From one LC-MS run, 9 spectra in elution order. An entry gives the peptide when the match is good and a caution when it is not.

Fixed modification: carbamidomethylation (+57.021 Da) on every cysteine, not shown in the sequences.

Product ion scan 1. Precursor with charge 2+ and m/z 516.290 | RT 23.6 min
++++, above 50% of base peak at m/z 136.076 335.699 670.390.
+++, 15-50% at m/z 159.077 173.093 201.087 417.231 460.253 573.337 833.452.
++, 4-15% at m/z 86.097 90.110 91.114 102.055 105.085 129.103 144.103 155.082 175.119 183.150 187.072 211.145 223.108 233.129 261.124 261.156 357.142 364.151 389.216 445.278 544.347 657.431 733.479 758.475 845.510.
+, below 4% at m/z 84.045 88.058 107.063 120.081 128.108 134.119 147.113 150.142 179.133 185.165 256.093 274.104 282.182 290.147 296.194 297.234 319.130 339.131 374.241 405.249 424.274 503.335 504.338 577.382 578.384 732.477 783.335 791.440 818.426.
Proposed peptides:
1. DASTIVAINK	probable, 90%
PTMs: none; Elemental formula: C44H78N12O16; Intensity explained: 15%; Order taken from the database: D1-A2
Annotated peaks:
ion	m/z
imm(L/I)	86.097
y1-H2O	129.103
y1	147.113
a2	159.077
b2	187.072
b3-H2O	256.093
y2	261.156
b3	274.104
b4-H2O	357.142
y3	374.241
y4	445.278
y5	544.347
y6	657.431
y7	758.475
y8	845.510

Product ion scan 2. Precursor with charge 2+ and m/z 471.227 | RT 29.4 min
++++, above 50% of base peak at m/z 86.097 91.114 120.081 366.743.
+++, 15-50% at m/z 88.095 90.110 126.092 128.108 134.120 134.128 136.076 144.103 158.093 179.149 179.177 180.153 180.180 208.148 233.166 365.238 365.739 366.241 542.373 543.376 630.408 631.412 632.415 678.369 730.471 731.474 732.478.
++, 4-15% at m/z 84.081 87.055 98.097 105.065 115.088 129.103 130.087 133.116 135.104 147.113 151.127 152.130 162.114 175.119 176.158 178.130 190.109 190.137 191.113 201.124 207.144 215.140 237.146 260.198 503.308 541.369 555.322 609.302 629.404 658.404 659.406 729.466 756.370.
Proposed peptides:
1. NAFSEAFR	probable, 90%
PTMs: none; Elemental formula: C42H60N12O13; Intensity explained: 9%; Order taken from the database: N1-A2, S4-F7
Annotated peaks:
ion	m/z
a1	87.055
imm(F)	120.081
a2	158.093
y1	175.119
y5	609.302
y6	756.370

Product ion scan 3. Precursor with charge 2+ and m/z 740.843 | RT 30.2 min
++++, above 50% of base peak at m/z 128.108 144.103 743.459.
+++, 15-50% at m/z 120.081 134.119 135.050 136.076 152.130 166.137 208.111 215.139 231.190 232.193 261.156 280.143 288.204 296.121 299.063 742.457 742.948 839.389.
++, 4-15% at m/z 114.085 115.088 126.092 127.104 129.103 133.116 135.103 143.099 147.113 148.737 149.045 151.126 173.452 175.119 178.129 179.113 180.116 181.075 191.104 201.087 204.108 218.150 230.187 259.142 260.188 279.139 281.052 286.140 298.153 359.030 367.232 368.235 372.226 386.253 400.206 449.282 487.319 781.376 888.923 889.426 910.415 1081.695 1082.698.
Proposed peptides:
1. ELAENEGYEDLAK	uncertain, 60%
Annotated peaks:
ion	m/z
y1-H2O	129.103
imm(Y)	136.076
y1	147.113
a2	215.139
y2	218.150

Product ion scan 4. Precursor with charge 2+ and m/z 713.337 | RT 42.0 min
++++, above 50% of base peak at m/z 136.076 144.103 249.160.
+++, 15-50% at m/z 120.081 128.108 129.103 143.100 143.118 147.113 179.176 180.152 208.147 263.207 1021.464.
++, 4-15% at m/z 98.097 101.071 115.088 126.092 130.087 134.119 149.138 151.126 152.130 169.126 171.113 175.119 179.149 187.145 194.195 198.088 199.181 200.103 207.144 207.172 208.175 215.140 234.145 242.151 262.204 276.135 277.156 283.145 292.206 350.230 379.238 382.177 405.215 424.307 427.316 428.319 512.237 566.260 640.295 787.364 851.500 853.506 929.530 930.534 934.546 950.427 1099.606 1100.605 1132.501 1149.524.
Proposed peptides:
1. YIQAYFQYDSK	secure, 99%
PTMs: none; Elemental formula: C68H92N14O20; Intensity explained: 36%; Order taken from the database: Y1-I2, Y8-D9
Annotated peaks:
ion	m/z
imm(Q)	101.071
imm(F)	120.081
y1-H2O	129.103
y1-NH3	130.087
imm(Y)	136.076
y1	147.113
y2	234.145
a2	249.160
b2	277.156
int. AYF	382.177
b3	405.215
y4	512.237
y9-H2O²⁺	566.260
y5	640.295
y6	787.364
y7	950.427
y8	1021.464
y9-NH3	1132.501
y9	1149.524

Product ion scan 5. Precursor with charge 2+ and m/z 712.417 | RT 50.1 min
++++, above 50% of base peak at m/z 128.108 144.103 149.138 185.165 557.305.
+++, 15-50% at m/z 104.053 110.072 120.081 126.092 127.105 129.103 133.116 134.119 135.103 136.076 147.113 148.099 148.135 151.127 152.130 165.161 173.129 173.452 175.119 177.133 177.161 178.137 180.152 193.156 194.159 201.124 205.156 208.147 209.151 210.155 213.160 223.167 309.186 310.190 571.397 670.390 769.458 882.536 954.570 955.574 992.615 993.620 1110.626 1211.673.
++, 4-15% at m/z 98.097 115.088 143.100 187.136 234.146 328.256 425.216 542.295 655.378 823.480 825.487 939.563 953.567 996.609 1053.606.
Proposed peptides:
1. VITGGGGLVIPGVER	secure, 99%
PTMs: none; Elemental formula: C63H110N18O19; Intensity explained: 25%; Order taken from the database: V1-I2, P11-E14
Annotated peaks:
ion	m/z
y1	175.119
a2	185.165
b2	213.160
b7	542.295
y5	557.305
b8	655.378
y6	670.390
y7	769.458
y8	882.536
y9	939.563
y11	1053.606
y12	1110.626
y13	1211.673

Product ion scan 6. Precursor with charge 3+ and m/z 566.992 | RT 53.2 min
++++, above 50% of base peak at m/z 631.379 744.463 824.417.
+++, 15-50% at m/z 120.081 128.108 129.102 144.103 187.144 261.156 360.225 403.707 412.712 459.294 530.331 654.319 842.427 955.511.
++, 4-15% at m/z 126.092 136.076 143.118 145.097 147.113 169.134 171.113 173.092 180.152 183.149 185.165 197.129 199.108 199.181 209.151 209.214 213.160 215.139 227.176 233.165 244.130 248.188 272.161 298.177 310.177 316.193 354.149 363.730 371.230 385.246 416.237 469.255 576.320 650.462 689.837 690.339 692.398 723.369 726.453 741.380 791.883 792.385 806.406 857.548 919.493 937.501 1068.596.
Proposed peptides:
1. VPTPTGSTTILTAVVNK	secure, 98%
PTMs: none; Elemental formula: C75H131N19O25; Intensity explained: 70%; Order taken from the database: V1-P2, P4-T8
Annotated peaks:
ion	m/z
y1-H2O	129.102
int. AV-CO	143.118
int. TA-CO	145.097
y1	147.113
a2	169.134
int. AV	171.113
int. TA	173.092
int. TI-CO	187.144
b2	197.129
int. PT	199.108
int. IL-CO	199.181
int. TI	215.139
int. IL	227.176
y2-NH3	244.130
y2	261.156
int. TAV	272.161
b3	298.177
y6²⁺	316.193
y3	360.225
y7-H2O²⁺	363.730
int. TAVV	371.230
int. LTAV	385.246
y4	459.294
y5	530.331
y6	631.379
y14-H2O²⁺	692.398
b8-H2O	723.369
y7-H2O	726.453
b8	741.380
y7	744.463
b9-H2O	824.417
b9	842.427
y8	857.548
b10-H2O	937.501
b10	955.511
b11	1068.596

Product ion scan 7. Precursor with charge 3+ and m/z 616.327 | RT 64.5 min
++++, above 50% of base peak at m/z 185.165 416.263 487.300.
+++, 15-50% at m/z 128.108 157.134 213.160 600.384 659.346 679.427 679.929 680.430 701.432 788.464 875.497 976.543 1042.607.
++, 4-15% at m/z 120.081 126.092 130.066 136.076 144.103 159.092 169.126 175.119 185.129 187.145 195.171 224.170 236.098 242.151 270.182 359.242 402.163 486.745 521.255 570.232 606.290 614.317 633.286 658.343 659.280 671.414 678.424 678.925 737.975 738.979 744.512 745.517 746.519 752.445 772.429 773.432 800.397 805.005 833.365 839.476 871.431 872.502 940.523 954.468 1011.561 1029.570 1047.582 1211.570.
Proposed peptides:
1. VLGGADTWATSSTIAGALR	secure, 99%
PTMs: none; Elemental formula: C80H131N23O27; Intensity explained: 61%; Order taken from the database: V1-L2, G4-T7, A17-L18
Annotated peaks:
ion	m/z
int. IA-CO	157.134
imm(W)	159.092
y1	175.119
int. IA	185.129
a2	185.165
b2	213.160
int. IAG	242.151
b3	270.182
y3	359.242
y4	416.263
y5	487.300
y6	600.384
b7	614.317
y13-NH3²⁺	659.346
y7	701.432
y8	788.464
b8	800.397
b9	871.431
y9	875.497
b10-H2O	954.468
y10	976.543
y11-H2O	1029.570
y11	1047.582

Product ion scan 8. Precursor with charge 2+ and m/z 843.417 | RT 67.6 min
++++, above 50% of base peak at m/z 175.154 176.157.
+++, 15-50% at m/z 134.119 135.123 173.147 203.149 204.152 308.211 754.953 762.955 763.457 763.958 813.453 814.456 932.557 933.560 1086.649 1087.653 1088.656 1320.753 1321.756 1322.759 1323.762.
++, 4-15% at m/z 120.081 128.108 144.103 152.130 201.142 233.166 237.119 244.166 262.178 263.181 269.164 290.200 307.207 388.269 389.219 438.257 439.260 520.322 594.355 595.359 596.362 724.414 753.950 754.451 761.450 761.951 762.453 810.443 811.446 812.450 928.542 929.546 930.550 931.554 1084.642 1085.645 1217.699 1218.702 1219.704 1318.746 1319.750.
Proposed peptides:
1. FIQMYSDVVMEVPK	uncertain, 60%
Annotated peaks:
ion	m/z
imm(F)	120.081
a2	233.166
y2	244.166
b3	389.219

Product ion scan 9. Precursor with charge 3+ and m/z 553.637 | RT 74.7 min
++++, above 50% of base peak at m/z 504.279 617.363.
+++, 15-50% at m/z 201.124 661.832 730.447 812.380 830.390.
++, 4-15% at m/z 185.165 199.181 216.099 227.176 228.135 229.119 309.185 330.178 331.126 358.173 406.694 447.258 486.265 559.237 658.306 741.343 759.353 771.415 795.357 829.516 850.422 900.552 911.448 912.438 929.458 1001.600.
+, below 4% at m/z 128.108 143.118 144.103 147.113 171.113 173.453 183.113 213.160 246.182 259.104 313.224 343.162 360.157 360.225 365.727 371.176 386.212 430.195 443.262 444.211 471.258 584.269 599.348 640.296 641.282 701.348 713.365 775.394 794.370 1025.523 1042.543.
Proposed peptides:
1. DLNTDVTAVLLGSNVK	secure, 99%
PTMs: none; Elemental formula: C71H123N19O26; Intensity explained: 85%; Order taken from the database: D1-L2
Annotated peaks:
ion	m/z
int. AV-CO	143.118
y1	147.113
int. AV	171.113
int. VL-CO	185.165
int. LL-CO	199.181
a2	201.124
int. VL	213.160
int. NT	216.099
int. LL	227.176
int. LN	228.135
b2	229.119
y2	246.182
int. GSN	259.104
y6²⁺	309.185
int. NTD	331.126
b3	343.162
int. GSNV	358.173
y3	360.225
y7²⁺	365.727
int. NTDV	430.195
b4	444.211
y4	447.258
y5-H2O	486.265
y5	504.279
b5	559.237
y6-H2O	599.348
y6	617.363
b6-H2O	640.296
b6-NH3	641.282
b6	658.306
y7	730.447
b7-H2O	741.343
b7	759.353
b8-H2O	812.380
y8	829.516
b8	830.390
y9	900.552
b9-H2O	911.448
b9-NH3	912.438
b9	929.458
y10	1001.600
b10-NH3	1025.523
b10	1042.543

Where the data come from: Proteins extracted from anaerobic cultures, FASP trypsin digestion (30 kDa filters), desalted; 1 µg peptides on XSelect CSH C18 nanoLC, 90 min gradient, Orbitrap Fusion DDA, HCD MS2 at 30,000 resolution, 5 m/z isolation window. Sample details: organism: mouse cecal microbiota; treatment: 100% U-13C glucose labelling; medium: deoxygenated M9 medium with 0.3 g/L sodium thioglycolate; setting: anaerobic incubation. The protein sample was treated with trypsin for digestion. Which instrument and fragmentation? Orbitrap Fusion Lumos and HCD.